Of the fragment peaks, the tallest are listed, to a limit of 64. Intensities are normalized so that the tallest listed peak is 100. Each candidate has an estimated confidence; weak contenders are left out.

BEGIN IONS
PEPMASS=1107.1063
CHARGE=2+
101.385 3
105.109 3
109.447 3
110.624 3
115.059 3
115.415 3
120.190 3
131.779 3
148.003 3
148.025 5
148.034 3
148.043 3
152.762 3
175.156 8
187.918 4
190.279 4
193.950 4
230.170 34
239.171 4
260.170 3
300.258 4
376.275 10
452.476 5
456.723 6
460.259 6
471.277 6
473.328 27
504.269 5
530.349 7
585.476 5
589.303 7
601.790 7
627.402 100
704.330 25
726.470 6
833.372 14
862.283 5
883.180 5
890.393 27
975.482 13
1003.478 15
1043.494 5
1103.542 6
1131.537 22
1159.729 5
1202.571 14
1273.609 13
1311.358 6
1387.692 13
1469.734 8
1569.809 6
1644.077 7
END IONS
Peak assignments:
627.402 y4+
230.170 intact tag
890.393 b6+
473.328 y2+
704.330 b4+
1131.537 b8+
1003.478 b7+
1202.571 b9+
833.372 b5+
1273.609 b10+
975.482 a7+
376.275 y1+
1469.734 b12-H2O+
589.303 b3+
530.349 y3+
1103.542 a8+
460.259 b2+
726.470 y5+
Sequences that fit:
1. (tmt)-TEEDEGLQAALTVPGPK(tmt) 99%
Precursor mass error: -0.6 ppm; Matched intensity: 69%; Organism: Mus musculus; Measured neutral mass: 2212.198 Da; Residues whose order the peaks leave open: T1-E2, L11-T12

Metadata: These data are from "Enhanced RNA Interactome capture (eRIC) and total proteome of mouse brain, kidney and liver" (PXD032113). The biological source of the sample is Mus musculus. Conditions of this sample: strain: C57BL/6J; genotype: wild type. Protease for the digest: trypsin. Mass spectrometer used: Orbitrap Fusion Lumos.